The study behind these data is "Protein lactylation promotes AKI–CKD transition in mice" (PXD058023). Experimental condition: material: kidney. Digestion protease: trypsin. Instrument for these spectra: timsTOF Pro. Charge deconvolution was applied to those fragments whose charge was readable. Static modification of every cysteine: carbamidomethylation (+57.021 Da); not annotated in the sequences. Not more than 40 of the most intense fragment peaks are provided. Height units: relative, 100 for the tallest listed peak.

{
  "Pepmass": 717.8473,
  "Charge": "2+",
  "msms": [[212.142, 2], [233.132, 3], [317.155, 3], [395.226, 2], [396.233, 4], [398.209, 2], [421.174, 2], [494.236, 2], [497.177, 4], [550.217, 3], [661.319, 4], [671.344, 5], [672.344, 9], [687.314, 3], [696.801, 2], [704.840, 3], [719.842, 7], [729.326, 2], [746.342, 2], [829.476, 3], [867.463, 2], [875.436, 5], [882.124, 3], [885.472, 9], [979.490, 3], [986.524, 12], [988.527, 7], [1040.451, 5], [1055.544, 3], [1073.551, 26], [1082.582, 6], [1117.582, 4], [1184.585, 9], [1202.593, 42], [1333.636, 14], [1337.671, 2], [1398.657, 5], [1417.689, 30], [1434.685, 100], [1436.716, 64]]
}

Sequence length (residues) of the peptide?
11 residues.

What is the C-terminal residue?
That is lysine (K).

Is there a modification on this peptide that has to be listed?
Yes: hydroxyisobutyrylation on K6.

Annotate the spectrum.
{"395.226": "y3 +FTK", "671.344": "y5 +EF", "885.472": "y6 +K(hib)", "986.524": "y7 +T", "1073.551": "y8 +S", "1202.593": "y9 +E", "1333.636": "y10 +M", "550.217": "b5", "1040.451": "b8 +K(hib)EF", "867.463": "y6-H2O", "1055.544": "y8-H2O", "1184.585": "y9-H2O", "746.342": "b6-H2O", "1434.685": "p"}

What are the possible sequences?
TMESTK(hib)EFFTK
Confidence in the match: good, 90%

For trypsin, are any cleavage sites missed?
Zero.